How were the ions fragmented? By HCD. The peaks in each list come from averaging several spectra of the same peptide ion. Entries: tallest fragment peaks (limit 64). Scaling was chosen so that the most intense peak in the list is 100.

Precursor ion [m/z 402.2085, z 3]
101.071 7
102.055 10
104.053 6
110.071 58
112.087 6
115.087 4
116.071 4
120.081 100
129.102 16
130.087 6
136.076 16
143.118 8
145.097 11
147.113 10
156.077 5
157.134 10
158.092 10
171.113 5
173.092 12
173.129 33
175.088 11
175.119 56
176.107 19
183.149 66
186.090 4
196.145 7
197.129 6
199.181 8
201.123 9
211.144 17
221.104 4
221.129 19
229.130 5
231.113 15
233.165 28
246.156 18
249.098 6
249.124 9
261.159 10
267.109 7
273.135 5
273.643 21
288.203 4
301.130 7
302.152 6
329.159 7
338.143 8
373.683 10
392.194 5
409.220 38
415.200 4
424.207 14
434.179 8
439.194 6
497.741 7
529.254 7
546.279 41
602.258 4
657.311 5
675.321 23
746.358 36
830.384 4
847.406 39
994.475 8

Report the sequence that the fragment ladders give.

Precursor m/z 402.2085 at 3+ works out to 1203.604 Da neutral mass.

y-ion series, C-terminus onward, starting at 19.018 (water plus a proton):
y1 175.119: +156.101 = R
y2 246.156: +71.037 = A
y3 409.220: +163.064 = Y
y4 546.279: +137.059 = H
y5 675.321: +129.042 = E
y6 746.358: +71.037 = A
y7 847.406: +101.048 = T
y8 994.475: +147.069 = F
Last y ion to MH+: 210.14 = possibly L/I + P

Reading, N- to C-terminus: [210.14]FTAEHYAR (unresolved stretches are given as masses).

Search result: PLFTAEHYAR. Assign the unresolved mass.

The gap of 210.14 is PL, calculated 210.137.
Calculated mass 1203.604 Da; observed 1203.604 Da.

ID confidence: confident, 99%
Fragment matches: {"y1": 175.12, "y2": 246.16, "y3": 409.22, "y4": 546.28, "y4²⁺": 273.64, "y5": 675.32, "y6": 746.36, "y6²⁺": 373.68, "y7": 847.41, "y7²⁺": 424.21, "y8": 994.48, "y8²⁺": 497.74, "b2": 211.14, "y1-NH3": 158.09, "y2-NH3": 229.13, "y3-NH3": 392.19, "y4-NH3": 529.25, "y5-H2O": 657.31, "y5-H2O²⁺": 329.16, "y7-NH3": 830.38, "y7-H2O²⁺": 415.20, "a2": 183.15, "TA-CO internal": 145.10, "TA internal": 173.09, "FT-CO internal": 221.13, "FT-H2O internal": 231.11, "LF-CO internal": 233.17, "EH-H2O internal": 249.10, "FT internal": 249.12, "LF internal": 261.16, "EH internal": 267.11, "HY-CO internal": 273.14, "HY internal": 301.13, "AEH internal": 338.14, "TAEH internal": 439.19, "immonium E": 102.06, "immonium H": 110.07, "immonium R-NH3": 112.09, "immonium F": 120.08, "immonium Y": 136.08}